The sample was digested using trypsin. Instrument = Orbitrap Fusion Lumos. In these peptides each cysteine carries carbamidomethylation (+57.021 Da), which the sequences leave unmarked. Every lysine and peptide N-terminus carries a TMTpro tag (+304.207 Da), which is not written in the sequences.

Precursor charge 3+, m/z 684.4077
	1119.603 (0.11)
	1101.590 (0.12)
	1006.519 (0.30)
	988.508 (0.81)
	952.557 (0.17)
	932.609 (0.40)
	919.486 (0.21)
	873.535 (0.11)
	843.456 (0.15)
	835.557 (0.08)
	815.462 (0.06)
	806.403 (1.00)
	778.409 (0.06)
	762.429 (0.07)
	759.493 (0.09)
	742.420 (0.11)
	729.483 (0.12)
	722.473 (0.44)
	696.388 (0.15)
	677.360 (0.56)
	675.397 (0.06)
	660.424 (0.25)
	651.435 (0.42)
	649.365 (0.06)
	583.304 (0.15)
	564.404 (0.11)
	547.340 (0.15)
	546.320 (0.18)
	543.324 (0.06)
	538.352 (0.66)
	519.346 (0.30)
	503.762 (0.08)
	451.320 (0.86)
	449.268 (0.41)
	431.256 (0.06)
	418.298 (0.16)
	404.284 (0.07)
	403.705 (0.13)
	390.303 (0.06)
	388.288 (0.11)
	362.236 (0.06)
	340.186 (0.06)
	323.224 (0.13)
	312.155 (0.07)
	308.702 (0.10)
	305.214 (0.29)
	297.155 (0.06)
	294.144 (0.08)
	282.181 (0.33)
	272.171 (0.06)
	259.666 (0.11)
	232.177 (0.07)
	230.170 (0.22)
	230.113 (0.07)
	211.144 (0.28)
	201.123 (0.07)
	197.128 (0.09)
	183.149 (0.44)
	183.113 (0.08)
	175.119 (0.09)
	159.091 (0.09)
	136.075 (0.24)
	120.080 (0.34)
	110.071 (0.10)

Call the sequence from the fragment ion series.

The precursor sits at m/z 684.4077 with charge 3+, so the neutral mass is 2050.201 Da.

y series (read from the C-terminus; start 19.018, water plus a proton):
y1 451.320: +432.302 = K(+304.21)
y2 538.352: +87.032 = S
y3 651.435: +113.083 = L/I
y4 722.473: +71.038 = A
y5 835.557: +113.084 = L/I
y6 932.609: +97.052 = P
Delta (MH+ - last y): 1118.60 = a gap (residues unknown)

b series read N-terminus first; origin at a proton (1.007):
b1 362.236: +361.229 = G with the terminal +304.21
b2 449.268: +87.032 = S
b3 546.320: +97.052 = P
b4 677.360: +131.040 = M
b5 806.403: +129.043 = E
b6 919.486: +113.083 = L/I
b7 1006.519: +87.033 = S
b8 1119.603: +113.084 = L/I

Assigned peptide GSPMEISLPIALSK, theoretical mass 2050.199 Da. Note that the steps do not separate L from I.

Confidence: 99%
Assigned peaks: 183.113: int(IS-H2O), 183.149: int(LP-CO), 201.123: int(IS), 211.144: int(LP), 282.181: int(PIA), 305.214: cleaved tag, 362.236: b1, 431.256: b2-H2O, 449.268: b2, 451.320: y1, 538.352: y2, 546.320: b3, 649.365: a4, 651.435: y3, 677.360: b4, 722.473: y4, 778.409: a5, 806.403: b5, 835.557: y5, 919.486: b6, 932.609: y6, 988.508: b7-H2O, 1006.519: b7, 1101.590: b8-H2O, 1119.603: b8